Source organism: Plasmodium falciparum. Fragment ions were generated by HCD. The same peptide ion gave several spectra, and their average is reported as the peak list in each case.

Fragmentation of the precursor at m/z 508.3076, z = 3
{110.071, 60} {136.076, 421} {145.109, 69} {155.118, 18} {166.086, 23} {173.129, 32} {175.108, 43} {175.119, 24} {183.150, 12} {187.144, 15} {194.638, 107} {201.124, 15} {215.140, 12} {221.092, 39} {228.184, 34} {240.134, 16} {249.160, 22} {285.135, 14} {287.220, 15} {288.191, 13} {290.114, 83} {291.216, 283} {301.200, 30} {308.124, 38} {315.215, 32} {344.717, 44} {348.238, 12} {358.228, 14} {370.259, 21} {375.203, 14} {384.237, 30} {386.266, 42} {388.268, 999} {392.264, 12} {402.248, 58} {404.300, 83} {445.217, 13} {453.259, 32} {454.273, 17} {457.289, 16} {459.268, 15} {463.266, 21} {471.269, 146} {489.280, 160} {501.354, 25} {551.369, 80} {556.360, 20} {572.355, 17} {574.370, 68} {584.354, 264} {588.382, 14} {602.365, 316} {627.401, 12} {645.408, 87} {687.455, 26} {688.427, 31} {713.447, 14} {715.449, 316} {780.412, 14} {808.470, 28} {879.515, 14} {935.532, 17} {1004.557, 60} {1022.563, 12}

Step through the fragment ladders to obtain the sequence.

Neutral precursor mass: 1521.901 Da, from m/z 508.3076 at charge 3+.

The y ladder begins at 19.018 (water plus a proton) and is read from the C-terminus:
y1 291.216: +272.198 = K(+144.10)
y2 388.268: +97.052 = P
y3 501.354: +113.086 = L/I
y4 588.382: +87.028 = S
y5 645.408: +57.026 = G
y6 808.470: +163.062 = Y
Mass difference, last y ion to MH+: 714.44 = a gap, not read here

The b ladder begins at 1.007 (a proton) and is read from the N-terminus:
b2 315.215: +314.208 = a gap consistent with A + V, or G + L/I, after taking off the terminal +144.10
b3 402.248: +87.033 = S
b4 489.280: +87.032 = S
b5 602.365: +113.085 = L/I
b6 715.449: +113.084 = L/I
b8 935.532: +220.083 = a gap consistent with G + Y
b9 1022.563: +87.031 = S
Spacing between the final b ion and MH+ minus water: 482.33 = a gap, not read here

Combined: (314.208 Da)SSLLYGSLPK[iTRAQ4plex]. These steps give only the mass of each gap. L stands for leucine or isoleucine, which have the same mass.

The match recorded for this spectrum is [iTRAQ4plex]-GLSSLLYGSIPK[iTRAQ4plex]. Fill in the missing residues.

314.208: [iTRAQ4plex]-GL, 314.208 by calculation
Peptide mass: 1521.901 Da (calculated).

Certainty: firm
Fragment annotation:
136.08  Y immonium
145.11  whole tag
173.13  LS-CO internal
194.64  y(2)^2+
201.12  LS internal
221.09  YG internal
287.22  a(2)
290.11  YGS-H2O internal
291.22  y(1)
308.12  YGS internal
315.22  b(2)
370.26  y(2)-H2O
384.24  b(3)-H2O
388.27  y(2)
402.25  b(3)
471.27  b(4)-H2O
489.28  b(4)
501.35  y(3)
574.37  a(5)
584.35  b(5)-H2O
588.38  y(4)
602.37  b(5)
627.40  y(5)-H2O
645.41  y(5)
687.46  a(6)
715.45  b(6)
808.47  y(6)
935.53  b(8)
1004.56  b(9)-H2O
1022.56  b(9)